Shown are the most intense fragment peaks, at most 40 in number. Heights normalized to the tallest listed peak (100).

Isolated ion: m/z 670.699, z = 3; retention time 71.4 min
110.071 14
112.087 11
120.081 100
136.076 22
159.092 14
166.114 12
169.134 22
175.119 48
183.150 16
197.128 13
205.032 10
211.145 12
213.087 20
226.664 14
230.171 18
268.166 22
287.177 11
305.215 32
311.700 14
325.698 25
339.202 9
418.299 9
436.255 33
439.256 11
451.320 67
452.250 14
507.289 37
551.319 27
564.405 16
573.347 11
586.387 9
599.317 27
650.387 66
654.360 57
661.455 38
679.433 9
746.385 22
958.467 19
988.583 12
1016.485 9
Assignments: [(120.08, "imm(F)"), (654.36, "b3"), (175.12, "y1"), (507.29, "b2"), (436.26, "b1"), (305.22, "tag ion"), (166.11, "y2++"), (112.09, "imm(R-NH3)"), (573.35, "y4"), (439.26, "internal-PLLD"), (287.18, "y4++"), (1016.49, "y8-NH3")]
Candidate sequences:
1) [+304.2071]-MAFPLLDMVDLERR | very likely, 90%
Formula: C83[13C]7H149N21[15N]2O24S2 | Calculated mass: 2009.0763 Da | From protein: Haloacid dehalogenase-like hydrolase domain-containing 5 (HDHD5, Q9BXW7) | Location: 162-175 | Protein's organism: Homo sapiens

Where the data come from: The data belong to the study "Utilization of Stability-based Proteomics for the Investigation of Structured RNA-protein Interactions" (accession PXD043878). Derived from Homo sapiens. The sample: strain: LNCaP; material: nuclear lysate. Enzymatic digestion was performed using trypsin. MS instrument: Orbitrap Exploris 480 | fragmentation: HCD.